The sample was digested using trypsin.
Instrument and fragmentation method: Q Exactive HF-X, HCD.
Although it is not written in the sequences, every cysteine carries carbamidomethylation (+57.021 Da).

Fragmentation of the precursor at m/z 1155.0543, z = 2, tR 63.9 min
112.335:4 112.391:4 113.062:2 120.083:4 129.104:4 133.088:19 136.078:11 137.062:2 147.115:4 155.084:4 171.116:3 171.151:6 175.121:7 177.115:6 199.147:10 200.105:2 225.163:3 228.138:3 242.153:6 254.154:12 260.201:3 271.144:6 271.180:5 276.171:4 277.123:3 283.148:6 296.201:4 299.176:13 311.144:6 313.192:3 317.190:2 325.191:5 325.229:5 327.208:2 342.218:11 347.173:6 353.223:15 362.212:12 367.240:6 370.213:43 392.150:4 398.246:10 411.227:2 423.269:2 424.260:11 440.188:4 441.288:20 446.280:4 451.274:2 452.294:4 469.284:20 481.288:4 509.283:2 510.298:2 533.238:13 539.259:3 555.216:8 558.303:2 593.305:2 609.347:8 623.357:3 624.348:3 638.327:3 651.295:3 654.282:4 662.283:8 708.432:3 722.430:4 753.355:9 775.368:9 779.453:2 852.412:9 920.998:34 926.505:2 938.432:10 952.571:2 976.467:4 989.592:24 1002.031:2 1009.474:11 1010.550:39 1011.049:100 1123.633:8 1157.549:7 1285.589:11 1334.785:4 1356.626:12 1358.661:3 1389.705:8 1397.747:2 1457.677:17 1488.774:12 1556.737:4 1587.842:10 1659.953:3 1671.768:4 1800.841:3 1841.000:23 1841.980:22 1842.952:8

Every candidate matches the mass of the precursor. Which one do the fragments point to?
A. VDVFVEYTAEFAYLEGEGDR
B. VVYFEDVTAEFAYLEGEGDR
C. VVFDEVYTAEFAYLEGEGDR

B, namely VVYFEDVTAEFAYLEGEGDR. The b and y ion matches total 11 for A, 17 for B and 12 for C.

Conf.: almost certain
Labelled peaks: F immonium at 120.083; Y immonium at 136.078; a_2 at 171.151; y_1 at 175.121; b_2 at 199.147; y_3 at 347.173; b_3 at 362.212; int FED at 392.150; int YFE at 440.188; a_4 at 481.288; b_4 at 509.283; y_5 at 533.238; int VYFE at 539.259; int YFED at 555.216; b_5 at 638.327; y_6 at 662.283; b_6 at 753.355; y_7 at 775.368; y_8 at 938.432; y_9 at 1009.474; y_11 at 1285.589; y_12 at 1356.626; y_13 at 1457.677; y_14 at 1556.737; y_15 at 1671.768